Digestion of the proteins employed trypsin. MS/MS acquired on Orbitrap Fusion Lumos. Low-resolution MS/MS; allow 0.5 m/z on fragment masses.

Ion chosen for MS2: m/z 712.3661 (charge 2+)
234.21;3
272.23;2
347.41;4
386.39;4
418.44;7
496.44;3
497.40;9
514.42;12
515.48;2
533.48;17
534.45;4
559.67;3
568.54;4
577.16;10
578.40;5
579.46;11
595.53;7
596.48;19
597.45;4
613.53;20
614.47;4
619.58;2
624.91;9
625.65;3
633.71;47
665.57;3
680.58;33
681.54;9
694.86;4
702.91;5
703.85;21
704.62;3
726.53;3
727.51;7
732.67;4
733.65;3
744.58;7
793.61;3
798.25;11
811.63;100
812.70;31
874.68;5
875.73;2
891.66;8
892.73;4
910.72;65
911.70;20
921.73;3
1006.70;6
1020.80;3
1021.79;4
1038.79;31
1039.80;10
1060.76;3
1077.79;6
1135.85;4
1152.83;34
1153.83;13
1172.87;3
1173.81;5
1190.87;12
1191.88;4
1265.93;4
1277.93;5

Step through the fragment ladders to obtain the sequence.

Taking the precursor at m/z 712.3661 with its charge of 2+, we get a neutral mass of 1422.718 Da.

y ions in order from the C-terminus, measured from water plus a proton (19.018):
y2 234.21: +215.19 = a mass that would fit K/Q + S, or N + T
y3 347.41: +113.20 = L/I
y4 418.44: +71.03 = A
y5 533.48: +115.04 = D
y6 680.58: +147.10 = F
y7 811.63: +131.05 = M
y8 910.72: +99.09 = V
y9 1038.79: +128.07 = K/Q
y10 1152.83: +114.04 = N
y11 1265.93: +113.10 = L/I
End of the y ladder to MH+: 157.79 = a mass that would fit A + S, or G + T

Start at 1.007 (a proton) and follow the b series from the N-terminus:
b? 272.23: +271.22 = a mass that would fit D + R
b? 386.39: +114.16 = N
b? 514.42: +128.03 = K/Q
b? 613.53: +99.11 = V
b? 744.58: +131.05 = M
b? 891.66: +147.08 = F
b? 1006.70: +115.04 = D
b? 1077.79: +71.09 = A
b? 1190.87: +113.08 = L/I
b? 1277.93: +87.06 = S
Last b ion to MH+ minus water: 127.78 = K/Q

Partial sequence: <gap 157.79>LN(K/Q)VMFDALS(K/Q). Any L could be I.

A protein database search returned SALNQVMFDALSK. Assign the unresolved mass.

SA weighs 158.069, for the gap of 157.79.
Peptide mass: 1422.718 Da (calculated).

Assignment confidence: 99%
Interpreted peaks: {"y2": 234.21, "b3": 272.23, "y3": 347.41, "b4": 386.39, "y4": 418.44, "b5-H2O": 496.44, "b5-NH3": 497.40, "b5": 514.42, "y5": 533.48, "y5 isotope": 534.45, "y10++": 577.16, "b6-H2O": 595.53, "b6-NH3": 596.48, "b6-NH3 isotope": 597.45, "b6": 613.53, "b6 isotope": 614.47, "y11++": 633.71, "y6": 680.58, "y6 isotope": 681.54, "precursor-H2O++": 703.85, "b7-H2O": 726.53, "b7-NH3": 727.51, "b7": 744.58, "y7-H2O": 793.61, "y7": 811.63, "y7 isotope": 812.70, "b8-NH3": 874.68, "b8-NH3 isotope": 875.73, "b8": 891.66, "y8": 910.72, "y8 isotope": 911.70, "b9": 1006.70, "y9-H2O": 1020.80, "y9-NH3": 1021.79, "y9": 1038.79, "y9 isotope": 1039.80, "b10-NH3": 1060.76, "b10": 1077.79, "y10-NH3": 1135.85, "y10": 1152.83, "y10 isotope": 1153.83, "b11-H2O": 1172.87, "b11-NH3": 1173.81, "b11": 1190.87, "b11 isotope": 1191.88, "y11": 1265.93, "b12": 1277.93}